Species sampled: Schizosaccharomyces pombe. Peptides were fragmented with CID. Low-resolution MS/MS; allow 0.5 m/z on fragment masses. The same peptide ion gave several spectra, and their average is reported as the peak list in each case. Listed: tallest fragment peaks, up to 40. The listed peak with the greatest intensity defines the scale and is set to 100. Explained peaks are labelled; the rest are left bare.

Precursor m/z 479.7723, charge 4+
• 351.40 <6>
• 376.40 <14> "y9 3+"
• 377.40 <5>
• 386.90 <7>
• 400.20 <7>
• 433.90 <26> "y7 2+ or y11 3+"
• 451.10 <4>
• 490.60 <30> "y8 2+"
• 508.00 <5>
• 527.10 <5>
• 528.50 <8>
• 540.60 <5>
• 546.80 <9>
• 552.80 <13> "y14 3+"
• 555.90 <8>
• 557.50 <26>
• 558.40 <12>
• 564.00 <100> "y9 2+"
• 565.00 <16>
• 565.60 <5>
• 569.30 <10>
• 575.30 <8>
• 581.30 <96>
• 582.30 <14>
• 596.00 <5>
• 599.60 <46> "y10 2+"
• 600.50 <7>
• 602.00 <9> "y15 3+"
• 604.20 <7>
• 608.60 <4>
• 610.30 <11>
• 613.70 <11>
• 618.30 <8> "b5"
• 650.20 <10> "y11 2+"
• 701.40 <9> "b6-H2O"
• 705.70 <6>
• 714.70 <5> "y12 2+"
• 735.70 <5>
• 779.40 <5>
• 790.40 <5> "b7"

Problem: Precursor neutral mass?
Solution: The expression (m/z − 1.00728) × 4 evaluates to 1915.060 Da.

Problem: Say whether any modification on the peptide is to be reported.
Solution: Yes. To report: oxidation on M2.

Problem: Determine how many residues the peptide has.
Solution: Residue count: 16.

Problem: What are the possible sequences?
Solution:
1. IM(ox)VEETAFLLSRHLLK | 99%

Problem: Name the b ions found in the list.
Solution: b5 and b7.

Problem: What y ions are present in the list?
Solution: y8, y9, y10, y11, y12, y14 and y15.

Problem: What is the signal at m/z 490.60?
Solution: The peak at m/z 490.60 is the ion y8 2+, which here means the last 8 residues (LLSRHLLK), charge 2+.